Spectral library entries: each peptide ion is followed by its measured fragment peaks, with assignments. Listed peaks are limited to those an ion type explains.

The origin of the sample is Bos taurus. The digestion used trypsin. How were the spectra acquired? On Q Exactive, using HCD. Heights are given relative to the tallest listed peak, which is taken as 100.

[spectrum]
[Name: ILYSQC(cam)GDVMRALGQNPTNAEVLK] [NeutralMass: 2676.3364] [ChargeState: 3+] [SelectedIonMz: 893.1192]
m/z  Rel. Int.  assignment
147.113  16  y1
199.181  88  a2
227.176  100  b2
260.197  18  y2
436.246  13  y8²⁺
662.310  20  b11²⁺
870.963  16  y16²⁺
871.486  67  y8
928.493  18  y17²⁺
957.002  32  y18²⁺
957.505  57  y18²⁺ isotope
1037.022  55  y19²⁺
1037.517  86  y19²⁺ isotope
1092.537  17  y20-NH3²⁺
1101.044  17  y20²⁺
1144.576  86  y21²⁺
1170.620  26  y11
1171.615  29  y11 isotope
1226.105  78  y22²⁺
1282.624  13  y23²⁺
Certainty: 0.99

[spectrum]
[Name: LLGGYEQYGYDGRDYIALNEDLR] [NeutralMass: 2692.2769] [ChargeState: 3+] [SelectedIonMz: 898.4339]
m/z  Rel. Int.  assignment
199.181  51  a2
227.176  17  b2
288.203  33  y2
391.197  8  internal-LGGY
717.874  23  y12²⁺
759.397  7  y6
830.431  11  y7
885.426  34  y15²⁺
966.969  21  y16²⁺
1022.483  8  y17-NH3²⁺
1030.998  14  y17²⁺
1095.509  28  y18²⁺
1205.560  21  y20²⁺
1234.064  100  y21²⁺
1290.599  8  y22²⁺
Certainty: 0.99

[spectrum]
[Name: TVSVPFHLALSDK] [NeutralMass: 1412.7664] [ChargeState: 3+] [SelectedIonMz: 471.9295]
m/z  Rel. Int.  assignment
147.113  18  y1
173.128  100  a2
201.123  20  b2
254.151  10  internal-ALS-H2O
270.145  5  b3-H2O
272.160  7  internal-ALS
349.169  5  y3
382.186  7  internal-PFH
385.245  14  internal-LALS
392.222  16  y7²⁺
505.276  6  y9-H2O²⁺
514.283  70  y9²⁺
533.295  11  y5
646.373  11  y6
783.435  23  y7
930.507  6  y8
1027.567  24  y9
Certainty: 0.99